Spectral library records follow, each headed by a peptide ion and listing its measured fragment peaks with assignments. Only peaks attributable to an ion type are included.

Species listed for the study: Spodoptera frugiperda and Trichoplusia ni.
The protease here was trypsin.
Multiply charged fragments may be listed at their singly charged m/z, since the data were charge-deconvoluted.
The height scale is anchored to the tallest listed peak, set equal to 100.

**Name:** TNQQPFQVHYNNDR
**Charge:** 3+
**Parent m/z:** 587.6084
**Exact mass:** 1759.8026
# MZ | I | label
175.12 | 8 | y1
188.10 | 1 | a2
198.09 | 1 | b2-H2O
199.07 | 4 | b2-NH3
216.10 | 10 | b2
217.13 | 5 | int PF-CO
243.11 | 1 | int NQ
245.13 | 4 | int PF
257.12 | 4 | int QQ
276.13 | 1 | int FQ
327.13 | 9 | b3-NH3
344.16 | 7 | b3
371.17 | 1 | int NQQ
373.19 | 15 | int QPF
404.19 | 1 | y3
472.26 | 3 | int PFQV
514.24 | 2 | y8-H2O 2+
514.73 | 7 | y8-NH3 2+
518.23 | 6 | y4
681.30 | 20 | y5
764.36 | 4 | y12-H2O 2+
818.35 | 43 | y6
900.40 | 1 | y7-NH3
917.42 | 13 | y7
1045.48 | 20 | y8
1192.55 | 21 | y9
1271.58 | 5 | y10-H2O
1289.60 | 100 | y10
1399.64 | 45 | y11-H2O
1528.70 | 14 | y12-NH3
Estimated confidence: confident, 99%